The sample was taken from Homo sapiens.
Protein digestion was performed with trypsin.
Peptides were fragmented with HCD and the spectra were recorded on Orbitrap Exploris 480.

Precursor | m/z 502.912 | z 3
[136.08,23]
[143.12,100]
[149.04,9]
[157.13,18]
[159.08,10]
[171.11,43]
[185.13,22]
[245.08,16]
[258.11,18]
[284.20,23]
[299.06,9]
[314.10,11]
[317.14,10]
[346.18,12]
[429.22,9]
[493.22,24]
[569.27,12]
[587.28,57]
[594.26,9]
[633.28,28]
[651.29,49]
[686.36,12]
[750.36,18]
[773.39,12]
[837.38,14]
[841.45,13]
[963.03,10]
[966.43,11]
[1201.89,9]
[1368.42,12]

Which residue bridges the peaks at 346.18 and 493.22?
A difference of 147.04 is observed; it matches methionine (M) with oxidation, residue mass 147.04.

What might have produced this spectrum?
#1 GILAADESVGTM(ox)GNR (confidence 99%)

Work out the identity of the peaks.
a2+ at 143.12, internal-LA-CO at 157.13, internal-GT at 159.08, b2+ at 171.11, internal-LA at 185.13, internal-DE at 245.08, internal-AAD at 258.11, b3+ at 284.20, y6-H2O++ at 317.14, y3+ at 346.18, y4-CH4SO+ at 429.22, y4+ at 493.22, y5+ at 594.26, y6-H2O+ at 633.28, y6+ at 651.29, y7-CH4SO+ at 686.36, y7+ at 750.36, y8-CH4SO+ at 773.39, y8+ at 837.38, y9+ at 966.43

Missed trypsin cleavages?
Zero.

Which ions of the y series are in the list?
y3, y4, y5, y6, y7, y8 and y9.

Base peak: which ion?
m/z: 143.12 | Ion: a2+ | Description: the first 2 residues (GI), charge 1+, minus CO